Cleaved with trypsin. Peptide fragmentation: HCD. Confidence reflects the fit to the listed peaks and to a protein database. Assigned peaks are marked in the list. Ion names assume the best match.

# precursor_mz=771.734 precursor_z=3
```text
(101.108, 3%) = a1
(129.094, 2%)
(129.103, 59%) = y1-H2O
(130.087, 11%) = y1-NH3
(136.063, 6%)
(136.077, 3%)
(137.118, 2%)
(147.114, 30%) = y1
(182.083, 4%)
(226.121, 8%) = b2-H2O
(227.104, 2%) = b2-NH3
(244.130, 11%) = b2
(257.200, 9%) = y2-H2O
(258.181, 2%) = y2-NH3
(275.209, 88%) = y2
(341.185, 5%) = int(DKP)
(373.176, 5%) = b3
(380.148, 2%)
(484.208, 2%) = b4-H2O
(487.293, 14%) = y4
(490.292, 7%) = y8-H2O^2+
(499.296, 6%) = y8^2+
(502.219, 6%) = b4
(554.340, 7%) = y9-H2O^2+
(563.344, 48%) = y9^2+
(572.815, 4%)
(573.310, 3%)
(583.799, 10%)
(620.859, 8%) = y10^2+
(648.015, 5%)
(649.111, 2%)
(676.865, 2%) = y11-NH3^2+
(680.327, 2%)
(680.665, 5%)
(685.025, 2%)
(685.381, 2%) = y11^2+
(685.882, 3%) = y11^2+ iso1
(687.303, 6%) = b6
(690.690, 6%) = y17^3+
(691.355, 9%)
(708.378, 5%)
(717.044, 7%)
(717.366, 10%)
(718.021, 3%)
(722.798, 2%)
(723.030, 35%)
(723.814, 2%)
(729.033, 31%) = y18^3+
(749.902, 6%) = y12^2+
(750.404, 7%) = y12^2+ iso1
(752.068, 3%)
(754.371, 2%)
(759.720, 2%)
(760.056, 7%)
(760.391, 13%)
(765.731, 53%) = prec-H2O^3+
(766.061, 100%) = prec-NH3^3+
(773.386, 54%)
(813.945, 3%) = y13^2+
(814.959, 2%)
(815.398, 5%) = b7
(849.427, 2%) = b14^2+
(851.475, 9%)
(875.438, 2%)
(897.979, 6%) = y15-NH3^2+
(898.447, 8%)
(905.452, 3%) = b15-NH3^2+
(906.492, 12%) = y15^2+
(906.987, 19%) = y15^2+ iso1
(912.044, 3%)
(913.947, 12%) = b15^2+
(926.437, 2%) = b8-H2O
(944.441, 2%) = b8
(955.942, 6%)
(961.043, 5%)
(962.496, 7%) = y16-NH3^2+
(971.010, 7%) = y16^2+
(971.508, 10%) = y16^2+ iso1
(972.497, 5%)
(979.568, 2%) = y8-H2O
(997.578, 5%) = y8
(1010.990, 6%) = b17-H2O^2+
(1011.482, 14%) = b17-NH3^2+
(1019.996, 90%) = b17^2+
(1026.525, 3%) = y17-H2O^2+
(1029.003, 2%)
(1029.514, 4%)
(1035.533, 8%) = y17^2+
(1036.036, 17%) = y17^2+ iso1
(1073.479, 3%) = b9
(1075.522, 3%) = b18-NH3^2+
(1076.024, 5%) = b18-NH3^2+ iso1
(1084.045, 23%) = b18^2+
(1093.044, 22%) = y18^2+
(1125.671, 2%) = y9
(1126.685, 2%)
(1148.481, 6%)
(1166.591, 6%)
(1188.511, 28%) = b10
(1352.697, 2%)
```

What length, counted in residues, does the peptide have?
19 residues.

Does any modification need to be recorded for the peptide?
The answer is no.

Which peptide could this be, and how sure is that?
{"KDEEGQKEEDKPRKEPDKK": "very strong, 99%"}